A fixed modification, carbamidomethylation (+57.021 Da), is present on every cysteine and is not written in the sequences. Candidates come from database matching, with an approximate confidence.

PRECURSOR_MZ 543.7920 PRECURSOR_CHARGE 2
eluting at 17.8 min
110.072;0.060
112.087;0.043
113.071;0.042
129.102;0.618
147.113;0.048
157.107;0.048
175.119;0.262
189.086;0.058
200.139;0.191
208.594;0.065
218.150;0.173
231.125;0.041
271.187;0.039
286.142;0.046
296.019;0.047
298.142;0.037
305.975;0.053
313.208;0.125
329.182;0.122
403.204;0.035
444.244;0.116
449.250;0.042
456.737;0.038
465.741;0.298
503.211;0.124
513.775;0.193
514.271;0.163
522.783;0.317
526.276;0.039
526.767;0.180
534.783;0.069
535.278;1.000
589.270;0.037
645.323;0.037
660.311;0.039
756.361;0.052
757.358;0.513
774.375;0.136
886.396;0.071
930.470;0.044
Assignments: 175.12 -> y(1) +R | 645.32 -> y(5) | 774.38 -> y(6) +E | 930.47 -> y(7) +R | 465.74 -> y(7)^2 | 313.21 -> b(2) +RR | 456.74 -> b(7)^2 | 157.11 -> y(1)-H2O | 756.36 -> y(6)-H2O | 757.36 -> y(6)-NH3 | 534.78 -> parent-H2O^2 | 535.28 -> parent-NH3^2 | 112.09 -> imm R-NH3
First choice: RREEVNQR
Conf.: probable, 95%
Molecular formula: C42H75N19O15
Monoisotopic mass: 1085.5690 Da
Mass error: +0.4 ppm
Intensity explained: 47%
Backbone bonds with an ion: 4 of 7
Taxon: Homo sapiens
Residues the ladder does not order: E4-Q7

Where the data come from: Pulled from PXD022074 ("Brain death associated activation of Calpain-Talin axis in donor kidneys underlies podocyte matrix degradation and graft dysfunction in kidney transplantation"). This sample is of Homo sapiens origin. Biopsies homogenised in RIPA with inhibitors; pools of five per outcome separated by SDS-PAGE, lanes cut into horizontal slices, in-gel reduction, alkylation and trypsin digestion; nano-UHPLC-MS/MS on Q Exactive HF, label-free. Conditions of this sample: run type: fraction series; material: kidney cortex biopsy, pooled; fraction: gel slice 11. The protease here was trypsin. Instrument = Q Exactive HF.